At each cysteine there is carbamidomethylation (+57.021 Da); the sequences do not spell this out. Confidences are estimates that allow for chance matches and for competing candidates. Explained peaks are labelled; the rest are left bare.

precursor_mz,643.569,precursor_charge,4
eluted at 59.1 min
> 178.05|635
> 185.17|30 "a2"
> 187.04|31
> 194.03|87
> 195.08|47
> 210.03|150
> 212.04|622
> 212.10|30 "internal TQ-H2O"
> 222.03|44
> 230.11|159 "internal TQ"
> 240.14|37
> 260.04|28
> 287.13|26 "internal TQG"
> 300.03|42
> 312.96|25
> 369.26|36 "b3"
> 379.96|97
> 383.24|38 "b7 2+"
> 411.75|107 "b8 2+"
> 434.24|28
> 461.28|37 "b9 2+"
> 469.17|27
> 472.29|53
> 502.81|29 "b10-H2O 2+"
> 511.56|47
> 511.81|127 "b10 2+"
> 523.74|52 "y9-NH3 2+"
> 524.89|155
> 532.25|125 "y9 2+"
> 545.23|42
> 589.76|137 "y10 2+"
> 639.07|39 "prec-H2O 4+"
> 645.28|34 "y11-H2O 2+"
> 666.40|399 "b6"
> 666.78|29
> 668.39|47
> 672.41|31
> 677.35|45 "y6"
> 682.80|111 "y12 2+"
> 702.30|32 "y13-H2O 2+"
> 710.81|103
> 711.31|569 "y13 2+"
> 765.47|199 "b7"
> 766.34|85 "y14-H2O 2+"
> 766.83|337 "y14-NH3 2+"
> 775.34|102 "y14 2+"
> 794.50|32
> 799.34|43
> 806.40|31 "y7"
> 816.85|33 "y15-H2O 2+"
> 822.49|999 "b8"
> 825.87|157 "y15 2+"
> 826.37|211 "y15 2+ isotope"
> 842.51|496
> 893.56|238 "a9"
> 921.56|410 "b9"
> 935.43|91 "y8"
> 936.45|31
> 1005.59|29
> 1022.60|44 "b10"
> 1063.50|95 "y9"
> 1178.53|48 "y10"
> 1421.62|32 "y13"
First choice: VIRPAEVGVTQGGEN(+0.98)QEEKKESDA
Reliability: 99%
Chemical formula: C106H175N31O43
Calculated mass: 2570.2460 Da
Explained intensity: 63%
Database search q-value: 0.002
Order not fixed by the main ion series: V1-R3, P4-E6, G13-E14, K19-A24

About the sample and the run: Origin (species): Arabidopsis thaliana. Enzyme: trypsin. Tandem mass spectra were obtained on Q Exactive.